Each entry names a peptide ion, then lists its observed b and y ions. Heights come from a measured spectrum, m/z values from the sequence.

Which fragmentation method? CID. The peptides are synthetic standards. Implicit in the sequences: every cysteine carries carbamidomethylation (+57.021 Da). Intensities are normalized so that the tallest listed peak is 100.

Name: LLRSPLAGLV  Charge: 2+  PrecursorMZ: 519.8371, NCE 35
227.175[1] "b2+";231.170[2] "y2+";288.192[2] "y3+"
359.229[2] "y4+";383.277[2] "b3+";404.756[15] "b8++"
461.298[100] "b9++";463.295[10] "y9++";470.309[6] "b4+"
569.366[1] "y6+";656.398[3] "y7+";680.445[4] "b6+"
751.482[11] "b7+";808.504[13] "b8+";812.499[2] "y8+"
921.588[5] "b9+";925.583[1] "y9+"

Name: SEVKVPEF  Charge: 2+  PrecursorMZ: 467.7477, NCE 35
166.086[15] "y1+";217.082[50] "b2+";222.626[2] "b4++"
316.150[10] "b3+";320.687[1] "b6++";359.710[2] "y6++"
385.208[10] "b7++";392.182[19] "y3+";424.232[2] "y7++"
444.245[8] "b4+";491.250[5] "y4+";543.314[16] "b5+"
619.345[32] "y5+";640.366[2] "b6+";718.413[100] "y6+"
769.409[31] "b7+"

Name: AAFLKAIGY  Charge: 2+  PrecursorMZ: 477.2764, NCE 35
143.081[5] "b2+";182.081[12] "y1+";239.103[42] "y2+"
290.150[14] "b3+";352.187[4] "y3+";403.234[17] "b4+"
406.239[100] "y7++";423.224[5] "y4+";441.758[3] "y8++"
531.329[3] "b5+";551.319[33] "y5+";602.366[5] "b6+"
664.403[32] "y6+";715.450[62] "b7+";772.472[15] "b8+"
811.471[50] "y7+";882.508[1] "y8+"

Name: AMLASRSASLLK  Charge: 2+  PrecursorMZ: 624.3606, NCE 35
203.085[52] "b2+";260.197[16] "y2+";316.169[24] "b3+"
373.281[4] "y3+";460.313[12] "y4+";466.780[12] "y9++"
494.766[8] "b10++";523.322[88] "y10++";588.842[28] "y11++"
788.408[16] "b8+";861.515[16] "y8+";875.440[24] "b9+"
932.552[20] "y9+";988.524[100] "b10+";1045.636[80] "y10+"
1101.609[92] "b11+"

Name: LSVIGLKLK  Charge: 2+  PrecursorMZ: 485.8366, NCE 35
147.113[3] "y1+";201.123[10] "b2+";260.197[8] "y2+"
300.192[16] "b3+";336.244[4] "y6++";385.779[48] "y7++"
388.292[9] "y3+";412.784[6] "b8++";413.276[9] "b4+"
429.295[37] "y8++";470.297[6] "b5+";501.376[11] "y4+"
558.397[100] "y5+";583.381[3] "b6+";671.481[76] "y6+"
711.476[4] "b7+";770.550[33] "y7+";824.560[12] "b8+"
857.582[11] "y8+"

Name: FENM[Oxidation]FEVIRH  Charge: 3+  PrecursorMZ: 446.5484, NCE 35
156.077[18] "y1+";156.593[3] "y2++";213.135[11] "y3++"
262.669[15] "y4++";277.118[27] "b2+";312.178[13] "y2+"
327.190[6] "y5++";391.161[23] "b3+";400.724[9] "y6++"
425.262[93] "y3+";474.242[9] "y7++";524.330[42] "y4+"
531.263[100] "y8++";538.197[20] "b4+";591.784[15] "b9++"
595.785[34] "y9++";653.373[10] "y5+";685.265[10] "b5+"
800.441[6] "y6+";814.308[10] "b6+";913.376[2] "b7+"

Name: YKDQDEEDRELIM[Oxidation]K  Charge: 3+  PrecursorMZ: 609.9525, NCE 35
292.166[10] "b2+";294.148[3] "y2+";403.234[7] "y6++"
407.193[6] "b3+";460.747[16] "y7++";520.316[2] "y4+"
525.268[6] "y8++";589.790[21] "y9++";590.249[17] "b9++"
647.303[4] "y10++";650.278[11] "b5+";654.771[2] "b10++"
711.313[17] "b11++";767.855[13] "b12++";768.846[100] "y12++"
779.321[2] "b6+";805.460[2] "y6+";832.893[13] "y13++"
841.372[11] "b13++";908.363[5] "b7+";1023.390[3] "b8+"

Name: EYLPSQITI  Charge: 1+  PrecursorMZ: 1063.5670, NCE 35
406.197[2] "b3+";474.292[3] "y4+";590.282[3] "b5+"
658.377[100] "y6+";718.341[15] "b6+";771.461[18] "y7+"
831.425[35] "b7+";932.472[9] "b8+"

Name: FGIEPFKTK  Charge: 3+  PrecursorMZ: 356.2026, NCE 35
205.097[7] "b2+";248.160[1] "y2+";310.692[9] "y5++"
318.181[2] "b3+";375.213[2] "y6++";376.255[2] "y3+"
431.755[16] "y7++";447.224[3] "b4+";460.266[2] "y8++"
460.747[100] "b8++";620.377[13] "y5+";749.419[2] "y6+"